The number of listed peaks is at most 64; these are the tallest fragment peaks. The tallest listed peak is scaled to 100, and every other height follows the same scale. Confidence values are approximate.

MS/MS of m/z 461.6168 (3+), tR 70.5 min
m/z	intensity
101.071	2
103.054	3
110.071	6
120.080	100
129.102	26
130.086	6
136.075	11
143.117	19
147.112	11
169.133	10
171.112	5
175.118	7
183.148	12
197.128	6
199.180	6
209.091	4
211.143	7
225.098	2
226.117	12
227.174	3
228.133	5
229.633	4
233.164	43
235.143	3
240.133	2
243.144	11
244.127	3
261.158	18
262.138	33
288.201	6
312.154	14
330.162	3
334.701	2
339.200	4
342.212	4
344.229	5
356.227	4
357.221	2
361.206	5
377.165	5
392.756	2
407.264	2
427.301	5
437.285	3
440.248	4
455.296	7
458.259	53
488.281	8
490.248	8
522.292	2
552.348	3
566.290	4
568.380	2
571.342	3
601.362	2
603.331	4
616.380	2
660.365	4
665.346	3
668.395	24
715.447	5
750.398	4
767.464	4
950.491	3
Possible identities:
* FLINKVPLPVDK 99%
Matched intensity: 76%; Backbone bonds with an ion: 9 of 11; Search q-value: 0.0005; Protein match: Secretoglobin family 3A member 2 (SCGB3A2, Q96PL1); Termini: one end was not made by the enzyme; Order not shown by the fragments: F1-L2, I3-N4
What each peak is: y1 +K = 147.112, y2 +D = 262.138, y3 +V = 361.206, y4 +P = 458.259, y4 2+ = 229.633, y5 +L = 571.342, y6 +P = 668.395, y6 2+ = 334.701, y7 +V = 767.464, b2 +FL = 261.158, b4 +IN = 488.281, b5 +K = 616.380, b6 +V = 715.447, y1-H2O = 129.102, y1-NH3 = 130.086, y2-H2O = 244.127, y4-H2O = 440.248, b3-H2O = 356.227, b10-H2O 2+ = 552.348, a2 = 233.164, internal-VP-CO = 169.133, internal-PL-CO = 183.148, internal-VP = 197.128, internal-LI-CO = 199.180, internal-PL = 211.143, internal-LI = 227.174, internal-IN = 228.133, internal-NK = 243.144, internal-PVD = 312.154, internal-NKV = 342.212, internal-VPLP = 407.264, internal-INKV = 455.296, internal-PLPVD = 522.292, imm. F = 120.080

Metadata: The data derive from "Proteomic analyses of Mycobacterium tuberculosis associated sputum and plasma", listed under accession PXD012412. The study covers Mycobacterium tuberculosis and Homo sapiens. Sample details: extract: FASP tryptic digest. Proteins were subjected to digestion with trypsin. How were the spectra acquired? On Q Exactive, using HCD.